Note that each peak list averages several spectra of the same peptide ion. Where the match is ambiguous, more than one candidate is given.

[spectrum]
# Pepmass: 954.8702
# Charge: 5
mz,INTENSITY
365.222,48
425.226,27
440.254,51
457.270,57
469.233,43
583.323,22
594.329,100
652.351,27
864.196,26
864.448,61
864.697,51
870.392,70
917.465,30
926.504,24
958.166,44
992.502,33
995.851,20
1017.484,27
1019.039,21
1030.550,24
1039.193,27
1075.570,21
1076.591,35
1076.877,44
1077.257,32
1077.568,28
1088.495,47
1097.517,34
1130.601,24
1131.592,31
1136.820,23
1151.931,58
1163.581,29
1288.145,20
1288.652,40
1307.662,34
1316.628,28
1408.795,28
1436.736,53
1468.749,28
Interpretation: NLPPMVMAN(deam)EFAPELELPTVHIDN(deam)LTAAFDAVNYLYEQGHKR - 0.40 or NLPPMVMAN(deam)EFAPELELPTVHIDNLTAAFDAVN(deam)YLYEQGHKR - 0.15
The doubt is over which residue is modified.
Fragment matches (top candidate):
- 425.23: int PPMV
- 469.23: int PELE
- 652.35: b6
- 917.47: y7
- 1030.55: y8
- 1039.19: y27³⁺
- 1076.88: y28³⁺
- 1163.58: y20²⁺
- 1288.65: y22²⁺
- 1307.66: y10
- 1316.63: b12

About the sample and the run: Sampled organism(s): Escherichia coli. Fragmentation was carried out by HCD.